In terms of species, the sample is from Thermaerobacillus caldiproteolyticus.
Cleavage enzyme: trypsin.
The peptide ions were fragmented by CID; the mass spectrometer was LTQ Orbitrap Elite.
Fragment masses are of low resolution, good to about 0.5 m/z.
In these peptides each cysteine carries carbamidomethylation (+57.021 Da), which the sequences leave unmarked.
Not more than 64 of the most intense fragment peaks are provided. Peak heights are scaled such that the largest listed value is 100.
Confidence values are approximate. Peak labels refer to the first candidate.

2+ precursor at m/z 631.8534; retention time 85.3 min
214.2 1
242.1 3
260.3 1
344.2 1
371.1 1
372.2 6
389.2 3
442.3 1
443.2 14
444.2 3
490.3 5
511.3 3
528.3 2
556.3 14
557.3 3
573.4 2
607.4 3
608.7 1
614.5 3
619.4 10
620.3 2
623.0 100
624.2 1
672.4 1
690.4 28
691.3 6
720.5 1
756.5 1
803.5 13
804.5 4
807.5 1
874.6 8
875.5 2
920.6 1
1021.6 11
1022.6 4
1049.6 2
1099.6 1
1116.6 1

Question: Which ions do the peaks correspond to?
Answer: a2 214.2, b2 242.1, b3-17 372.2, b4-17 443.2, b4-17 isotope 444.2, y4 490.3, y9^2 511.3, b5-17 556.3, b5-17 isotope 557.3, b5 573.4, y5 619.4, y5 isotope 620.3, precursor-18^2 623.0, y6 690.4, y6 isotope 691.3, y7 803.5, y7 isotope 804.5, y9 1021.6, y9 isotope 1022.6, b10-17 1099.6

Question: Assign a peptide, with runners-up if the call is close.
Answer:
1) QLFALAETELK | firm

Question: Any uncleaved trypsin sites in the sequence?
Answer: Zero missed sites.

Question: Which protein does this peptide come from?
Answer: M3 family oligoendopeptidase (HNR31_001020, A0A7V9Z563), residues 111 to 121.

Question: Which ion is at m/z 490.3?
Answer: The ion y4 accounts for m/z 490.3: the last 4 residues (TELK), charge 1+.

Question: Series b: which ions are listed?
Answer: b2 and b5.